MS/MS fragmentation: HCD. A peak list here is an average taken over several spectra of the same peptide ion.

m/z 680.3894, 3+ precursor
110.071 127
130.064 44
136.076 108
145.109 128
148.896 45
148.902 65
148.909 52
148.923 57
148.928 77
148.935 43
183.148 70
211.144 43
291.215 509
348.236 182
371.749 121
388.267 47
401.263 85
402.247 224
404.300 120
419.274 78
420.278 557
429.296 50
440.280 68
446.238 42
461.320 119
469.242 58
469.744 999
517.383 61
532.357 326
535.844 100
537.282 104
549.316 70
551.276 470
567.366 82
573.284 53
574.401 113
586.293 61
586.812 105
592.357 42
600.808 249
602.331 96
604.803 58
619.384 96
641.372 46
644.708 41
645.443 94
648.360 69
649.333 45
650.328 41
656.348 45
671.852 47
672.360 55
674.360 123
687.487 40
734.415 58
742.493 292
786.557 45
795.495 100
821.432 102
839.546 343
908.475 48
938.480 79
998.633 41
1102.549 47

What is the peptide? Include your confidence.
* (itraq4)-NEK(itraq4)YDYVPPILQK(itraq4) (99%)

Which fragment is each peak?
{"136.076": "Imm-Y", "145.109": "whole tag", "183.148": "internal PI-CO", "211.144": "internal PI", "291.215": "y1", "371.749": "y5²⁺", "401.263": "y2-H2O", "402.247": "y2-NH3", "419.274": "y2", "420.278": "y6²⁺", "469.744": "b5²⁺", "532.357": "y3", "551.276": "b6²⁺", "600.808": "b7²⁺", "645.443": "y4", "649.333": "b8²⁺", "742.493": "y5", "839.546": "y6", "938.480": "b5"}

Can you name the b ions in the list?
b5, b6, b7 and b8.

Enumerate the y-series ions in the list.
y1, y2, y3, y4, y5 and y6.

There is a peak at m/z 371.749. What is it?
You are looking at y5²⁺ at m/z 371.749, which corresponds to the last 5 residues (PILQK), charge 2+.